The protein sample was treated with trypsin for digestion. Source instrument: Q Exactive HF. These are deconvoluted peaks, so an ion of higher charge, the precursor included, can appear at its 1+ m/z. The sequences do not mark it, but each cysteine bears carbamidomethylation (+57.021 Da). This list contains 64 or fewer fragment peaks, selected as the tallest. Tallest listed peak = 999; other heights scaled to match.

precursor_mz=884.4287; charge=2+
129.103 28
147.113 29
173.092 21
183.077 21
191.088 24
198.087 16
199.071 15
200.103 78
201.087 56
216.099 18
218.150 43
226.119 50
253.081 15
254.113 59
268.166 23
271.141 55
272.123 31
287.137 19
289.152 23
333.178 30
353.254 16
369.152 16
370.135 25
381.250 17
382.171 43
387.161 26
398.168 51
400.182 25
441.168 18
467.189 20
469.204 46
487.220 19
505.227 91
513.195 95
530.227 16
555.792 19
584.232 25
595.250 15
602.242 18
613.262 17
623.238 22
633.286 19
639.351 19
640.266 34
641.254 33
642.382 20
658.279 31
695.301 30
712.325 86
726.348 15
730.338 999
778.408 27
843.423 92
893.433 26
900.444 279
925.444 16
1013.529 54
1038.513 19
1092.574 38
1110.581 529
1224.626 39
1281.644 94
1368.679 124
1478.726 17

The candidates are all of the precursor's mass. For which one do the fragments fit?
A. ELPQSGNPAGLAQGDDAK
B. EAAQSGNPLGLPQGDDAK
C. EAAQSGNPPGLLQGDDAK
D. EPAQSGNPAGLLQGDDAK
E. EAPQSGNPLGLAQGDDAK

Answer: B
The b and y ion matches total 6 for A, 20 for B, 16 for C, 5 for D and 6 for E.

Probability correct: 0.99
Ion assignments: y1 147.113, y2 218.150, y3 333.178, y5 505.227, y6 633.286, y7 730.338, y8 843.423, y9 900.444, y10 1013.529, y11 1110.581, y11²⁺ 555.792, y12 1224.626, y13 1281.644, y14 1368.679, b2 201.087, b3 272.123, b4 400.182, b5 487.220, b7 658.279, b10 925.444, y1-H2O 129.103, y7-H2O 712.325, y11-H2O 1092.574, y15-H2O 1478.726, b2-H2O 183.077, b3-H2O 254.113, b4-H2O 382.171, b5-H2O 469.204, b7-H2O 640.266, b7-NH3 641.254, a2 173.092, QS-H2O internal 198.087, AQ internal 200.103, QS internal 216.099, PQ internal 226.119, PLG internal 268.166, AAQ internal 271.141, AQS internal 287.137, PLGL internal 381.250, QSGN internal 387.161, PQGD internal 398.168, PQGDD internal 513.195, PQGDDA internal 584.232